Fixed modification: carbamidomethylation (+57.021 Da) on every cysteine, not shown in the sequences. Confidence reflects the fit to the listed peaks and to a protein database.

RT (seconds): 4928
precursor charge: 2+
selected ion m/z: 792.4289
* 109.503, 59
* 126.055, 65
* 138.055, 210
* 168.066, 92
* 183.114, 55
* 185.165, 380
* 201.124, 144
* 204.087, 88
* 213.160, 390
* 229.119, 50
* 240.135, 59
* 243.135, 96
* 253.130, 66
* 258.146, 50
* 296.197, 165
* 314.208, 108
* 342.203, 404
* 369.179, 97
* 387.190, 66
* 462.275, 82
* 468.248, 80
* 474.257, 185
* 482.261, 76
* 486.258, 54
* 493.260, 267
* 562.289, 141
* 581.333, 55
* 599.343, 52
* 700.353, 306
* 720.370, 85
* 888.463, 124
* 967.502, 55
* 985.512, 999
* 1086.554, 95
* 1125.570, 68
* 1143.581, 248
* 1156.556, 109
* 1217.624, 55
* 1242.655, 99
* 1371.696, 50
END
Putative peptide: VIEVGTPPAGNSPFAK, 0.99
Elemental formula: C72H114N18O22
Calculated mass: 1582.8355 Da
Precursor mass error: +4.9 ppm
Explained intensity: 68%
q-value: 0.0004
Source protein: Clathrin heavy chain (NEMVEDRAFT_v1g163153, A7RVC0)
Location: 230-245
Order not fixed by the main ion series: V1-I2, P8-A9, G10-S12, P13-K16
Peak labels: [(185.165, "a2"), (201.124, "y2-NH3"), (213.160, "b2"), (229.119, "internal-EV"), (240.135, "internal-VGT-H2O"), (243.135, "internal-IE"), (258.146, "internal-VGT"), (314.208, "a3"), (342.203, "b3"), (387.190, "internal-EVGT"), (462.275, "y4"), (493.260, "y10²⁺"), (581.333, "b6-H2O"), (599.343, "b6"), (720.370, "y7"), (888.463, "y9"), (967.502, "y10-H2O"), (985.512, "y10"), (1086.554, "y11"), (1125.570, "y12-H2O"), (1143.581, "y12"), (1242.655, "y13"), (1371.696, "y14")]

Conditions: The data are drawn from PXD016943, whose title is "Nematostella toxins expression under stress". Taxon: Nematostella vectensis. Experimental condition: material: whole polyps (3 females pooled); strain: North Carolina population; treatment: control (20 °C, normal conditions). The enzyme used for digestion was trypsin. Instrument: Q Exactive (fragmentation by HCD).